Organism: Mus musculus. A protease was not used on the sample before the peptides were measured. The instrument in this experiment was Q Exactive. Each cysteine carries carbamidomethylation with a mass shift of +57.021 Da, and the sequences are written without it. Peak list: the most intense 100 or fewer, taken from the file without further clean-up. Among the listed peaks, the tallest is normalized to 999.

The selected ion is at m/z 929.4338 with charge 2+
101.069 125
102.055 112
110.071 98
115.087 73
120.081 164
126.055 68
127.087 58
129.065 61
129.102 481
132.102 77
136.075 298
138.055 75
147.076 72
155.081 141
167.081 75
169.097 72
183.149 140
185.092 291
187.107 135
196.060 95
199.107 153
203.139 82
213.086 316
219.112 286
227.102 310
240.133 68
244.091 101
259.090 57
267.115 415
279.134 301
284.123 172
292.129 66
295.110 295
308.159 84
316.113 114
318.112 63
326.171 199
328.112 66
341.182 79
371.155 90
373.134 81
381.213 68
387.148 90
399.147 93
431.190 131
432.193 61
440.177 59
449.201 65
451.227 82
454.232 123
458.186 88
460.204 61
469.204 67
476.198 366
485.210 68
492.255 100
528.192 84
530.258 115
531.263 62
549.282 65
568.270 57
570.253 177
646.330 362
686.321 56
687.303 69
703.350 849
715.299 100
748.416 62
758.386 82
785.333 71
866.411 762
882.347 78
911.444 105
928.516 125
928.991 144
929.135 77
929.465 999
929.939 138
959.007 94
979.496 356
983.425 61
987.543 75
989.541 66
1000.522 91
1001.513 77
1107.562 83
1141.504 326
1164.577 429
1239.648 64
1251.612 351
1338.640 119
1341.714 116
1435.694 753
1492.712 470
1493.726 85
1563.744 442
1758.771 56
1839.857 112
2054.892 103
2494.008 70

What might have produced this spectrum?
1. YMAGPSSGQIYGPGPRGY (confidence 99%)

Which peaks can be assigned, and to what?
int(GP-CO) 127.087
int(AG) 129.065
Y immonium 136.075
int(GP) 155.081
int(PS-H2O) 167.081
int(PS) 185.092
a2 267.115
b2 295.110
y4 492.255
y5 549.282
y6 646.330
y7-NH3 686.321
y7 703.350
y8 866.411
y9 979.496
y10 1107.562
y11 1164.577
y12 1251.612
y13 1338.640
y14 1435.694
y15 1492.712
y15+i 1493.726
y16 1563.744

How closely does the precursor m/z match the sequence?
Theoretical m/z 929.4331; mass error +0.8 ppm.

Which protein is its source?
Lipoma-preferred partner homolog (Lpp, Q8BFW7), residues 235 to 252.

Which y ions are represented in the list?
y4, y5, y6, y7, y8, y9, y10, y11, y12, y13, y14, y15 and y16.